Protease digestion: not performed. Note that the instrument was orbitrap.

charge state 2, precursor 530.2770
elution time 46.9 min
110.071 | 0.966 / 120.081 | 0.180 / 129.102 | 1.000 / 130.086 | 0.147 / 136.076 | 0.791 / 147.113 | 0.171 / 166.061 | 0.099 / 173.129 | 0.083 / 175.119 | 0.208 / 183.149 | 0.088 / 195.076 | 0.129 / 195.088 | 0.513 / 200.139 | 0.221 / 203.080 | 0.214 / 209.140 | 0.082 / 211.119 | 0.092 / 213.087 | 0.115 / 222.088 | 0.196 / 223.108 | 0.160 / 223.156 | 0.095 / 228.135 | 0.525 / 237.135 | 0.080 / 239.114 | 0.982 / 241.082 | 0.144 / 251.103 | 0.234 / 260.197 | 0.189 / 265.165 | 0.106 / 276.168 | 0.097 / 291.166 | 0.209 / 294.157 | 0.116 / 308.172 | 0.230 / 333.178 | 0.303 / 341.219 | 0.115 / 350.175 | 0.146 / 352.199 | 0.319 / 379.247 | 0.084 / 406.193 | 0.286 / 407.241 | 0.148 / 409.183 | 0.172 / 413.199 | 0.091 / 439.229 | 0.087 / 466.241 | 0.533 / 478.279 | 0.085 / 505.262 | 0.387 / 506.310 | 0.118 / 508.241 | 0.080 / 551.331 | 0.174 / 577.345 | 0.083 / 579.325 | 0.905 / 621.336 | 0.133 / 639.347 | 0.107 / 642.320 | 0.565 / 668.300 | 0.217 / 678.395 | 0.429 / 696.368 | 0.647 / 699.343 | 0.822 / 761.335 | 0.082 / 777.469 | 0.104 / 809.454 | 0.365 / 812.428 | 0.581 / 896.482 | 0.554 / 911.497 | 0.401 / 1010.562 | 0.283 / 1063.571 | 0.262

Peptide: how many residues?
Its length is 9 residues.

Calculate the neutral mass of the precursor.
In daltons, 1058.539, from (m/z − 1.00728) × 2.

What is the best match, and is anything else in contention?
YSLGSIYTR (confidence 99%)

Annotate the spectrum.
* 175.119 = y(1)
* 276.168 = y(2)
* 439.229 = y(3)
* 639.347 = y(5)
* 696.368 = y(6)
* 809.454 = y(7)
* 896.482 = y(8)
* 251.103 = b(2)
* 508.241 = b(5)
* 223.108 = a(2)
* 136.076 = immonium Y

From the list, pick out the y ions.
y1, y2, y3, y5, y6, y7 and y8.

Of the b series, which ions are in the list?
b2 and b5.

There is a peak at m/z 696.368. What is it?
You are looking at y(6) at m/z 696.368, which corresponds to the last 6 residues (GSIYTR), charge 1+.